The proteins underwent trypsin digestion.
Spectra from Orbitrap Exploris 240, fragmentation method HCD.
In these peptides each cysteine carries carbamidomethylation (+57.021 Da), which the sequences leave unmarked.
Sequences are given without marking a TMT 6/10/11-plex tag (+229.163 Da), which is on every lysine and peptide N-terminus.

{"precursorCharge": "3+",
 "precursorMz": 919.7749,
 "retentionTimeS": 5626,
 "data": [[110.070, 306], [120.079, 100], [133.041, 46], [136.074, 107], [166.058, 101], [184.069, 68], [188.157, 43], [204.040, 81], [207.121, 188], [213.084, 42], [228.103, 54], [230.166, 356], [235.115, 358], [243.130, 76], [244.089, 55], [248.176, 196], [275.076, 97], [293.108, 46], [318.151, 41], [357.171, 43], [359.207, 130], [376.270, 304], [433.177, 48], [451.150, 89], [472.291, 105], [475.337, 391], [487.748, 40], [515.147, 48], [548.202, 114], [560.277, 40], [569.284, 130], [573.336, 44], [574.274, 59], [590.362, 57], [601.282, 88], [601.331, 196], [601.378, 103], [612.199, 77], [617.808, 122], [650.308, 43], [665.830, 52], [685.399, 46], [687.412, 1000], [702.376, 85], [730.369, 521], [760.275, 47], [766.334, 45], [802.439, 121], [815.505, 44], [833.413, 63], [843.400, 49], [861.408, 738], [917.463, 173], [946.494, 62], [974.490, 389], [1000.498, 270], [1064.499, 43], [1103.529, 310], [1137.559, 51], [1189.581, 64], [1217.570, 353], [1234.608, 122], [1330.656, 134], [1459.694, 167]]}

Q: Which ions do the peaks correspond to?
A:
687.412	y4
861.408	b5
730.369	b4
475.337	y2
974.490	b6
235.115	PH internal
230.166	intact tag
1217.570	b8
1103.529	b7
110.070	imm H
376.270	y1
1000.498	y7-CH4SO
601.331	b3
207.121	PH-CO internal
917.463	y6
1459.694	b10
1330.656	b9
359.207	b1
569.284	y8-CH4SO++
1234.608	y9-CH4SO
802.439	y5
472.291	b2
601.282	y8++
702.376	a4
612.199	PHM(ox)DD internal
243.130	LE internal
1189.581	a8
833.413	a5
946.494	a6
590.362	y3
244.089	EN internal
1137.559	y8-CH4SO
843.400	b5-H2O
515.147	HM(ox)DD internal
573.336	a3
1064.499	y7
357.171	IEN internal
213.084	DP internal

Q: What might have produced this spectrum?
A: ELEEMIENLEPHM(ox)DDPDVK - 99%

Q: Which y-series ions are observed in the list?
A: y1, y2, y3, y4, y5, y6, y7 and y8.

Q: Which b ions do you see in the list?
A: b1, b2, b3, b4, b5, b6, b7, b8, b9 and b10.

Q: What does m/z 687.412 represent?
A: m/z 687.412 is due to y4, that is, the last 4 residues (PDVK), charge 1+.

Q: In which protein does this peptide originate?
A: Serine/threonine-protein phosphatase 4 regulatory subunit 1 (Ppp4r1, Q8K2V1), residues 507 to 525.